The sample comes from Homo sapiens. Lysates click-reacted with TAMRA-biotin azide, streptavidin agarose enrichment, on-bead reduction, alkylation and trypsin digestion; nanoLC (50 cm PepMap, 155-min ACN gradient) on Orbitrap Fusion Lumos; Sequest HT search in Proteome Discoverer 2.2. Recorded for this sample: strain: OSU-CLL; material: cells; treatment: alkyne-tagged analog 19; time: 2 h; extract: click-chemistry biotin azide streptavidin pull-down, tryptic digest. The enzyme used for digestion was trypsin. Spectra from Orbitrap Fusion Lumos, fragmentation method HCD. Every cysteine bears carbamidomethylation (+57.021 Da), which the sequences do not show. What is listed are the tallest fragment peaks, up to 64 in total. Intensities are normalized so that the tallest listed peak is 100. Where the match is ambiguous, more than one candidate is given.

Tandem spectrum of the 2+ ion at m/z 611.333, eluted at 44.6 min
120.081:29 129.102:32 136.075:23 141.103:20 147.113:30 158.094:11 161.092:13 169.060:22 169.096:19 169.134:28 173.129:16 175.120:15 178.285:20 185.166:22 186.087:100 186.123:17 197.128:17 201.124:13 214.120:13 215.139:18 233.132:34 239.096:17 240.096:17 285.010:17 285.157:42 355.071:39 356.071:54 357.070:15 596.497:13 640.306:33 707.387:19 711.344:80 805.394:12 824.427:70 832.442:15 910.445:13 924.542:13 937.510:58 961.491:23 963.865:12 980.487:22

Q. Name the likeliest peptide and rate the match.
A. GQVLIAASSYGR
Posterior probability: 99%

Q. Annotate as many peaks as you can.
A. y1 175.120, y6 640.306, y7 711.344, y8 824.427, y9 937.510, b2 186.087, b3 285.157, b2-NH3 169.060, a2 158.094, Y immonium 136.075